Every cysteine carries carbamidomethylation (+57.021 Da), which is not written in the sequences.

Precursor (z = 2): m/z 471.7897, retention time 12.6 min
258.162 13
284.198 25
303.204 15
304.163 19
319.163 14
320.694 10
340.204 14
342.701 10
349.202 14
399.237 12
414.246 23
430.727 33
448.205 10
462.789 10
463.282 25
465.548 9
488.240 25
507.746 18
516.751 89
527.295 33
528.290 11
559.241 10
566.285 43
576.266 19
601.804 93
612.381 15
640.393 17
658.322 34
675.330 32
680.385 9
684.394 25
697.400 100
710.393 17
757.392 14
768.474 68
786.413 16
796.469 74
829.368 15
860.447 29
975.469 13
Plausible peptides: {"RLEQLGVK": "strong, 95%"}
PTMs: none
Elemental formula: C41H75N13O12
Intensity explained: 34%
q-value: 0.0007
Ion assignments: 303.204 (y3) | 399.237 (b3) | 527.295 (b4) | 320.694 (b5++) | 697.400 (b6) | 349.202 (b6++) | 796.469 (b7) | 768.474 (a7) | 462.789 (precursor-H2O++) | 463.282 (precursor-NH3++)

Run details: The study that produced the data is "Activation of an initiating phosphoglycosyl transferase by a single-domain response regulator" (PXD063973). The sample was taken from Myxococcus xanthus DK 1622. The sample: strain: DK1622 background; material: cells. Digest: trypsin. Peptides were fragmented with HCD and the spectra were recorded on Orbitrap Exploris 480.